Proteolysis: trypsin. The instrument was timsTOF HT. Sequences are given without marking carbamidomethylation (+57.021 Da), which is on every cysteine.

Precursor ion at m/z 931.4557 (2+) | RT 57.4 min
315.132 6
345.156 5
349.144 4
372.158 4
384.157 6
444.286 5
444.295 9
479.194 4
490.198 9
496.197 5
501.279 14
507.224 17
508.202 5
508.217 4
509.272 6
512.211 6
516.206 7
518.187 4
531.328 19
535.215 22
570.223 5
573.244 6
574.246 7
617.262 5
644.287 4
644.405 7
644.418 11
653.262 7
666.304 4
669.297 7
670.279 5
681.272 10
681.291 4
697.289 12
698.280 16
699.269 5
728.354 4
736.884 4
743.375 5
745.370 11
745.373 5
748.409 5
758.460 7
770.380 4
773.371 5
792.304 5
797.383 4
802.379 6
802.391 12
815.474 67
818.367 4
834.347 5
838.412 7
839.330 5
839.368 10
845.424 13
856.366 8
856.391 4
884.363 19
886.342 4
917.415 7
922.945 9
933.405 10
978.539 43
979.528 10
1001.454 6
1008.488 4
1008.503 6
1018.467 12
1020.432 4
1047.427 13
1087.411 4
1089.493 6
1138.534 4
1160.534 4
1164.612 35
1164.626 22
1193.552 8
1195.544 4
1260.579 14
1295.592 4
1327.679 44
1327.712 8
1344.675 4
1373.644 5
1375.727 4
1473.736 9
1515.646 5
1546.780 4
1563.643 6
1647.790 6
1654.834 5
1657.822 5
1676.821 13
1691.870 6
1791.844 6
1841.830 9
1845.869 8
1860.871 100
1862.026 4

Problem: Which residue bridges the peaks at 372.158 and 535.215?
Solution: Observed difference: 163.057. Matching residue: tyrosine (Y). Residue mass: 163.063.

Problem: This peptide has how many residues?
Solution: Peptide length = 16 residues.

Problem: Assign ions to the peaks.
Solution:
- y4, 444.295
- y5 +S, 531.328
- y6 +I, 644.405
- y7 +N, 758.460
- y8 +G, 815.474
- y9 +Y, 978.539
- y10 +W, 1164.612
- y11 +Y, 1327.679
- y14++ +QGY, 838.412
- b3 +GEQ, 315.132
- b4 +G, 372.158
- b5 +Y, 535.215
- b6 +Y, 698.280
- b7 +W, 884.363
- b8 +Y, 1047.427
- y12-NH3, 1473.736
- y12-H2O++, 736.884
- y14-H2O, 1657.822
- b5-NH3, 518.187
- b9-NH3, 1087.411
- a5, 507.224
- a7, 856.366
- precursor-NH3++, 922.945
- internal GYY, 384.157

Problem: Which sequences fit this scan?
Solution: GEQGYYWYGNISGVIR (0.99)
Looks chimeric with: NMVTGAAQMDGAILVCAATDGPM[+15.9949]PQTR, 3+, precursor 931.43. Ions: y4 501.279, y6 745.370, y7 802.391, y8 917.415, y9 1018.467, y11 1160.534, b13 1260.579